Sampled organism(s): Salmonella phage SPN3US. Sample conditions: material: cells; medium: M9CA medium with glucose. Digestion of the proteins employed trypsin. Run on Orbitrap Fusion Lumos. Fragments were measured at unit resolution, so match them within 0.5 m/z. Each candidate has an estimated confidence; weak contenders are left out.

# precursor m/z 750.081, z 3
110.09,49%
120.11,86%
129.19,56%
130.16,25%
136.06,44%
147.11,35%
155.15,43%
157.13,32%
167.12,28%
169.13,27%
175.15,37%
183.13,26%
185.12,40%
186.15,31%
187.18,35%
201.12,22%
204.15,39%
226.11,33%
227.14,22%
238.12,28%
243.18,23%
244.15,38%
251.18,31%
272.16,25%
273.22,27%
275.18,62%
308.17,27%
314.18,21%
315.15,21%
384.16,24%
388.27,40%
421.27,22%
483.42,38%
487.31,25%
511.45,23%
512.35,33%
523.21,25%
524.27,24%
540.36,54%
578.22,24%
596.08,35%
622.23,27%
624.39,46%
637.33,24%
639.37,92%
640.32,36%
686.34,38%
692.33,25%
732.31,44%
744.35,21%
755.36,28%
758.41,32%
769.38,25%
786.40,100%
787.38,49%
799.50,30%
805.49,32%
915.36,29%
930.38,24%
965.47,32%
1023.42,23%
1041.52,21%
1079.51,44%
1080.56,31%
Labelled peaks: 147.11 y1, 204.15 y2, 275.18 y3, 388.27 y4, 487.31 y5, 244.15 y5++, 624.39 y6, 755.36 y7, 965.47 y9, 483.42 y9++, 1079.51 y11, 732.31 y15++, 805.49 y16++, 155.15 b1, 639.37 b6, 786.40 b7, 1041.52 b10, 251.18 b2-NH3, 523.21 b5-NH3, 769.38 b7-NH3, 540.36 b5 or y11++, 1023.42 b20++ or b10-H2O, 744.35 prec-H2O+++, 110.09 H immonium, 120.11 F immonium, 640.32 b6 isotope, 787.38 b7 isotope, 1080.56 y11 isotope
Assignment: (+26)-KLNSAVFPSAQGGPLMHVIAGK
Est. probability: 85%
PTMs: an acetaldehyde adduct on the N-terminus
Calculated monoisotopic mass: 2247.2198 Da
Share of listed intensity explained: 53%
Backbone bonds with an ion: 13 of 21
Measured neutral mass: 2247.221 Da